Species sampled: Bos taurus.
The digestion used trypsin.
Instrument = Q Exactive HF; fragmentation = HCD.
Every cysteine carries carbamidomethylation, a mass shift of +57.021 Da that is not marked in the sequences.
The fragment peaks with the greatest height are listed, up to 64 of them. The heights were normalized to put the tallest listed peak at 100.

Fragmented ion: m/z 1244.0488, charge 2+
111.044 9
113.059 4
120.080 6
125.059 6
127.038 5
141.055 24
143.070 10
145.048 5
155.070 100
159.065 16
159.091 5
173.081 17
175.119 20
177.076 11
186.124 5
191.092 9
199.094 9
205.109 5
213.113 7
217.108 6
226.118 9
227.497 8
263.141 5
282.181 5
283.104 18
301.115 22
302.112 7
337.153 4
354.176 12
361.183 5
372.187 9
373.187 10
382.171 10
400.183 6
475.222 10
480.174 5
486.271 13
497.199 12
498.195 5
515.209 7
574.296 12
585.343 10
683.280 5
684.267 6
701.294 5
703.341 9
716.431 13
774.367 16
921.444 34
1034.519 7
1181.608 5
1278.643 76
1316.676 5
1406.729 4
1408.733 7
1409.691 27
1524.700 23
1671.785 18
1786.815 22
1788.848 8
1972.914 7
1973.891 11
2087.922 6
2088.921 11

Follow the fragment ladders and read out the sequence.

The precursor's neutral mass is 2486.083 Da, given m/z 1244.0488 and charge 2+.

y ions in order from the C-terminus, measured from water plus a proton (19.018):
y1 175.119: +156.101 = R
y? 361.183: +186.064 = a mass that would fit W, or A + D, or E + G
y? 475.222: +114.039 = N
y? 574.296: +99.074 = V
y? 703.341: +129.045 = E
y? 774.367: +71.026 = A
y? 921.444: +147.077 = F
y? 1034.519: +113.075 = L/I
y? 1278.643: +244.124 = a mass that would fit F + P, or L/I + M
y? 1409.691: +131.048 = M
y? 1524.700: +115.009 = D
y? 1671.785: +147.085 = F
y? 1786.815: +115.030 = D
y? 1972.914: +186.099 = W
y? 2087.922: +115.008 = D
From: last y ion; to: whole peptide (MH+); difference: 399.17 = an unassigned stretch

Beginning at a proton (1.007), read the b ions from the N-terminus:
b? 301.115: +300.108 = a mass that would fit H + Y, or N + W
b? 400.183: +99.068 = V
b? 515.209: +115.026 = D
b? 701.294: +186.085 = W

Reading, N- to C-terminus: <300.108>VDWDFDM<244.124>LFAEVN<186.064>R (unresolved stretches are given as masses). Each L may be isoleucine.

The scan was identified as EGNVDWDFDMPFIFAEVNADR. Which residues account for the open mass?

300.108 Da is EGN, whose residues add up to 300.107.
244.124 Da is PF, whose residues add up to 244.121.
186.064 Da is AD, whose residues add up to 186.064.
Its calculated mass is 2486.085 Da, and the precursor gives 2486.083.

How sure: secure, 99%
Identified fragments: Imm-F = 120.080, Imm-W = 159.091, y1 = 175.119, b3-H2O = 283.104, b3 = 301.115, int(DW) = 302.112, y3 = 361.183, a4 = 372.187, b4-H2O = 382.171, b4 = 400.183, y4 = 475.222, b5-H2O = 497.199, b5 = 515.209, y5 = 574.296, b6-H2O = 683.280, b6-NH3 = 684.267, b6 = 701.294, y6 = 703.341, y7 = 774.367, y8 = 921.444, y9 = 1034.519, y10 = 1181.608, y11 = 1278.643, y12 = 1409.691, y13 = 1524.700, y14 = 1671.785, y15 = 1786.815, y16 = 1972.914, y17 = 2087.922, y17 iso1 = 2088.921